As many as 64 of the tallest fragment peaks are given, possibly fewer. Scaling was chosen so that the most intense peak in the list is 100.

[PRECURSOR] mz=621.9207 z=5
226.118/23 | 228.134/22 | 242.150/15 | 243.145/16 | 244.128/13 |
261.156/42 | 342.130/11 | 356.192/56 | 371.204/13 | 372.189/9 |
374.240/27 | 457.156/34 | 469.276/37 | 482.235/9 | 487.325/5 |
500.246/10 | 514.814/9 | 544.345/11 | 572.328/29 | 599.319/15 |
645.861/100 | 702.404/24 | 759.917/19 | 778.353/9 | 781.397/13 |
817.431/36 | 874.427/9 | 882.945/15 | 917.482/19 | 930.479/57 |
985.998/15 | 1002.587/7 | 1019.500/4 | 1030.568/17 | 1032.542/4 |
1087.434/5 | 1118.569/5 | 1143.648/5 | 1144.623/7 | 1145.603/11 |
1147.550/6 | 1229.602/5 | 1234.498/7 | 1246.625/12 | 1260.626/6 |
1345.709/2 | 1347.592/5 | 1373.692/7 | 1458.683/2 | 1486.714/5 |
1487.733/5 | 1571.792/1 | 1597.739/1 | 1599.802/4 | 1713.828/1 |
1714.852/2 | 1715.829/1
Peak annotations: y(2) at 261.156; y(3) at 374.240; y(4) at 487.325; y(5) at 544.345; y(9)(2+) at 514.814; y(10) at 1143.648; y(10)(2+) at 572.328; y(11)(2+) at 645.861; y(12)(2+) at 702.404; y(13)(2+) at 759.917; y(14)(2+) at 817.431; y(16)(2+) at 930.479; b(2) at 228.134; b(3) at 356.192; b(4) at 469.276; b(9) at 1118.569; b(10) at 1246.625; y(2)-18 at 243.145; y(2)-17 at 244.128; y(17)-17(2+) at 985.998; b(5)-17 at 599.319; b(10)-17 at 1229.602; int. QP at 226.118; int. LQ at 242.150; int. PED at 342.130; int. NKQ at 371.204; int. ENK at 372.189; int. PEDD at 457.156; int. ENKQ at 500.246
Leading candidate: NLQLFMENKQPEDDLFDRLNTGILNK, very strong, 99%
Mods: none
Elemental formula: C136H217N37O44S
Monoisotopic mass: 3104.5601 Da
Matched intensity: 78%
Bonds covered: 15 of 25
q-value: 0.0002
Taxon: Mus musculus

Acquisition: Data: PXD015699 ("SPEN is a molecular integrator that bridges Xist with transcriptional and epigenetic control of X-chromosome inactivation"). Sample source (organism): Mus musculus. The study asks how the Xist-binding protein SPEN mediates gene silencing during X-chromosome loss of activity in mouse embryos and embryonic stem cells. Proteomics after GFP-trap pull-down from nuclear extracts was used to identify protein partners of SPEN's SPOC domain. The sample: material: nuclear extract; extract: GFP-trap immunoprecipitate. Digestion: trypsin. The fragmentation method was HCD, and the measurements were made on Q Exactive HF-X.